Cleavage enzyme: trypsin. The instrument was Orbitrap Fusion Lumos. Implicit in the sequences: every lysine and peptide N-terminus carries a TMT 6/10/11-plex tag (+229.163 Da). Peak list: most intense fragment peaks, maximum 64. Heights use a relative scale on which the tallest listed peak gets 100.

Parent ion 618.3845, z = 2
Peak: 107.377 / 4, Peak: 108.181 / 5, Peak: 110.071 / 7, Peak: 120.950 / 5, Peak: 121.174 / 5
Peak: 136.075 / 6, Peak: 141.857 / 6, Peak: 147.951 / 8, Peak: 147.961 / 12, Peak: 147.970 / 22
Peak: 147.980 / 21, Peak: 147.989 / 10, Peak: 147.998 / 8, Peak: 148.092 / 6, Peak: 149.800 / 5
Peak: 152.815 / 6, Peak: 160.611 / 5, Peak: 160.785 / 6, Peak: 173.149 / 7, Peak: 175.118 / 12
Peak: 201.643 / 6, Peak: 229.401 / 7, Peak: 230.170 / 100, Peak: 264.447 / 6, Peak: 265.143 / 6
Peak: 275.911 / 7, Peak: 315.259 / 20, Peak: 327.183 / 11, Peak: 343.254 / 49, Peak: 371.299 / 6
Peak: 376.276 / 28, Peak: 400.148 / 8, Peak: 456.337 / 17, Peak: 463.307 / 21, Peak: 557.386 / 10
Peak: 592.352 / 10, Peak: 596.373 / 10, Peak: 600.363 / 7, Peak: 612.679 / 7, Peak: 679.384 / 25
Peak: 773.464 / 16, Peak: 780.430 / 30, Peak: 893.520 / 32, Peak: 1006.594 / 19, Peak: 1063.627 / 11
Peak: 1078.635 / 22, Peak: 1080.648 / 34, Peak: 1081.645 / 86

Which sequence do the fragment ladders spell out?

The precursor ion at m/z 618.3845 carries charge 2+, so its neutral mass is 1234.754 Da.

y ions read from the C-terminal end; the starting point is water plus a proton (19.018):
y1 376.276: +357.258 = K(+229.16)
y2 463.307: +87.031 = S
y3 592.352: +129.045 = E
y4 679.384: +87.032 = S
y5 780.430: +101.046 = T
y6 893.520: +113.090 = L/I
MH+ minus the last y ion: 342.24 = L/I with the terminal +229.16

Series: b; read from: N-terminus; start: a proton (1.007):
b1 343.254: +342.247 = L/I with the terminal +229.16
b2 456.337: +113.083 = L/I
b3 557.386: +101.049 = T
b5 773.464: +216.078 = possibly C + L/I, or D + T, or E + S (order not shown)
Interval from the last b ion to the full peptide (MH+ less H2O): 444.29 = possibly K(+229.16) + S (order not shown)

So the match is LLTSESK, and its mass works out to 1234.754 Da. The ladders do not distinguish L from I.

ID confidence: 99%
Assigned peaks: 230.170 whole tag; 315.259 a_1; 343.254 b_1; 376.276 y_1; 456.337 b_2; 463.307 y_2; 557.386 b_3; 592.352 y_3; 679.384 y_4; 773.464 b_5; 780.430 y_5; 893.520 y_6